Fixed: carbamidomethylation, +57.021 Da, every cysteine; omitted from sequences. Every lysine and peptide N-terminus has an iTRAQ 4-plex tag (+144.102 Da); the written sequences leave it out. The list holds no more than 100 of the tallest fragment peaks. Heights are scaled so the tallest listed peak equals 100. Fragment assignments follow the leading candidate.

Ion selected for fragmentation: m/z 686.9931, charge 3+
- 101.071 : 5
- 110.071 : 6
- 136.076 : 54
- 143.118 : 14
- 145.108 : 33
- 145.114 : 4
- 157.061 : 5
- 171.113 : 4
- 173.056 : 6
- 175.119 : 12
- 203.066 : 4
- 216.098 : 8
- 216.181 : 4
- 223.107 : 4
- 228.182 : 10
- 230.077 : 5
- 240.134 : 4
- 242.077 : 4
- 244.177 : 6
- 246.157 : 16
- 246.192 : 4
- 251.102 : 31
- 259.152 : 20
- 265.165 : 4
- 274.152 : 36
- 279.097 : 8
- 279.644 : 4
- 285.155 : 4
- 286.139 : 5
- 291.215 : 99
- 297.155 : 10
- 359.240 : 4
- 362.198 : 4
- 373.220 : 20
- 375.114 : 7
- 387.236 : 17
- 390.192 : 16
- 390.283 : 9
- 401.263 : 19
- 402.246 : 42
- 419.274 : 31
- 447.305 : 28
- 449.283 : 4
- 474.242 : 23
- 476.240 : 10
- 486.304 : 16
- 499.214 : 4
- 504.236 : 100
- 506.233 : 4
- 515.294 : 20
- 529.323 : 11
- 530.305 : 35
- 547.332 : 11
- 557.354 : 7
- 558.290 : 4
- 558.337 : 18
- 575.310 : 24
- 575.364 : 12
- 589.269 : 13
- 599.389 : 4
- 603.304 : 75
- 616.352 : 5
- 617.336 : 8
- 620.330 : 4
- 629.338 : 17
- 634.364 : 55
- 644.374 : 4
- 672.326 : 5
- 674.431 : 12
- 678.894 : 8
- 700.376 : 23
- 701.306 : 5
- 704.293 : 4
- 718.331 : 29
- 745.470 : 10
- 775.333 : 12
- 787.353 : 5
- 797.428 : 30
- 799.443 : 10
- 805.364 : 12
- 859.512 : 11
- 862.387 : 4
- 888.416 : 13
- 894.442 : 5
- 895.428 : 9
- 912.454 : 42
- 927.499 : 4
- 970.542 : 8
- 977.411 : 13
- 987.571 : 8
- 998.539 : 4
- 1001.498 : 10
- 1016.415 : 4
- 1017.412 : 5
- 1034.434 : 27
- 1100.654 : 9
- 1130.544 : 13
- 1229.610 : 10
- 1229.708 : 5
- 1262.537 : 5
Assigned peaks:
  291.215 y1
  419.274 y2
  547.332 y3
  634.364 y4
  797.428 y5
  912.454 y6
  259.152 b1
  390.192 b2
  504.236 b3
  603.304 b4
  718.331 b5
  805.364 b6
  862.387 b7
  977.411 b8
  1034.434 b9
  1262.537 b11
  401.263 y2-H2O
  402.246 y2-NH3
  529.323 y3-H2O
  530.305 y3-NH3
  616.352 y4-H2O
  617.336 y4-NH3
  894.442 y6-H2O
  895.428 y6-NH3
  701.306 b5-NH3
  787.353 b6-H2O
  1016.415 b9-H2O
  1017.412 b9-NH3
  362.198 a2
  476.240 a3
  575.310 a4
  143.118 internal GI-CO
  171.113 internal GI
  173.056 internal GD
  203.066 internal N(+0.98)S
  216.098 internal SQ
  223.107 internal YS-CO
  230.077 internal GDG
  251.102 internal YS
  279.097 internal DY
  286.139 internal DGI
  375.114 internal N(+0.98)SGD
  101.071 immonium Q
  136.076 immonium Y
  145.108 intact tag
Best hit: NMNVN(+0.98)SGDGIDYSQQK
Confidence in the match: high
PTMs: deamidation on N5; Formula: C79[13C]6H135N23[15N]2O32S; Calculated monoisotopic mass: 2057.9568 Da; Protein match: Parkin coregulated gene protein homolog (Pacrg, Q9DAK2); Precursor neutral mass: 2057.957 Da

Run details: Source organism: Mus musculus. Recorded for this sample: material: sperm; itraq mix: Cmtm4 knockout and wild type. Protein cleavage by trypsin. Data were collected on Q Exactive.